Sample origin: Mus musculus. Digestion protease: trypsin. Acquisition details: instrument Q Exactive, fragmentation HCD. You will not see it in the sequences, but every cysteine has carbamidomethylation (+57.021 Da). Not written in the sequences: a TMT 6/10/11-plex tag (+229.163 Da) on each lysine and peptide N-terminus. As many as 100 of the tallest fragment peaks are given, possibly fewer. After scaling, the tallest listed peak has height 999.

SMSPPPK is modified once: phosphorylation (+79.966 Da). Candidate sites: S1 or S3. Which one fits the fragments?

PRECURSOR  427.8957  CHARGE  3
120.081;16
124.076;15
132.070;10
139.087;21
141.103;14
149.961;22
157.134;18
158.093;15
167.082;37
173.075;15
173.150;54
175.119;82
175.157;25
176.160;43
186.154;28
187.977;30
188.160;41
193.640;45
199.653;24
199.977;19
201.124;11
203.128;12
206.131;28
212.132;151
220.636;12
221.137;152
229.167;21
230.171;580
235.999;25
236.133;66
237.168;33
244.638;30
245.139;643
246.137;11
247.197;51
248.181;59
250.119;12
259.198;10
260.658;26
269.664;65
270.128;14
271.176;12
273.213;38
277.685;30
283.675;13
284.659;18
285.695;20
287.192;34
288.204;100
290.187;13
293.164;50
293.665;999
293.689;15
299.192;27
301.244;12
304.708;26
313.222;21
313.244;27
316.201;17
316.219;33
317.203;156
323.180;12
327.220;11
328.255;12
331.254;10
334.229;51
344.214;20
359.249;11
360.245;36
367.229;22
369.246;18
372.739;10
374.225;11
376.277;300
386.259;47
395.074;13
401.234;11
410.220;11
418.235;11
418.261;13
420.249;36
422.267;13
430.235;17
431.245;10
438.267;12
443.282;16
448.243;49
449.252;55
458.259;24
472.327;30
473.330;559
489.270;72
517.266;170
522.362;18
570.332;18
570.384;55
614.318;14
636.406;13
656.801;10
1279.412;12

So it is S3: SMS(ph)PPPK. Evidence: b1 at 317.203 and b2 at 448.243. Fits S3. Does not fit S1.

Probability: 99%
Fragment assignments: 230.17 (tag ion) | 237.17 (y2(2+)) | 285.70 (y3(2+)) | 317.20 (b1) | 359.25 (y1-NH3) | 376.28 (y1) | 420.25 (a2) | 430.24 (b2-H2O) | 448.24 (b2) | 473.33 (y2) | 517.27 (b3-H3PO4) | 570.38 (y3) | 614.32 (b4-H3PO4)